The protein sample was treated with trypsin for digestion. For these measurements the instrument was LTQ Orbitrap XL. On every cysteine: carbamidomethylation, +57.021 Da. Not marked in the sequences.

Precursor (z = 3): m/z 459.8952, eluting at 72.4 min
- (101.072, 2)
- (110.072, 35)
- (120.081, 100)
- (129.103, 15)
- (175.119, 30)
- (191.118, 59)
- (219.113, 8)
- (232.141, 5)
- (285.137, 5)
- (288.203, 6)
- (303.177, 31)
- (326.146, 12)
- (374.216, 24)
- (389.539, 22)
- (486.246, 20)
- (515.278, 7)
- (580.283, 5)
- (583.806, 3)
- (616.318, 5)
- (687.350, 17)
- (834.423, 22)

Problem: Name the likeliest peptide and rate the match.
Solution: AFSTHFANQAAGR - 99%

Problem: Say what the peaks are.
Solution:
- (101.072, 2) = Imm-Q
- (110.072, 35) = Imm-H
- (120.081, 100) = Imm-F
- (129.103, 15) = none
- (175.119, 30) = y1
- (191.118, 59) = a2
- (219.113, 8) = b2
- (232.141, 5) = y2
- (285.137, 5) = internal HF
- (288.203, 6) = none
- (303.177, 31) = y3
- (326.146, 12) = internal STH
- (374.216, 24) = y4
- (389.539, 22) = none
- (486.246, 20) = y9^2
- (515.278, 7) = none
- (580.283, 5) = y11^2
- (583.806, 3) = none
- (616.318, 5) = y6
- (687.350, 17) = y7
- (834.423, 22) = y8

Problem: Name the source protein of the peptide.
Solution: Outer membrane ferric siderophore receptor (PP_0861, Q88PI9), residues 741 to 753.

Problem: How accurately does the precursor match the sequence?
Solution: The calculated value is m/z 459.8935, and the resulting error is +3.8 ppm.

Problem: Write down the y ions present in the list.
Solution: y1, y2, y3, y4, y6, y7, y8, y9 and y11.

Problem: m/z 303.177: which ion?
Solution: The peak at m/z 303.177 belongs to y3, i.e. the last 3 residues (AGR), charge 1+.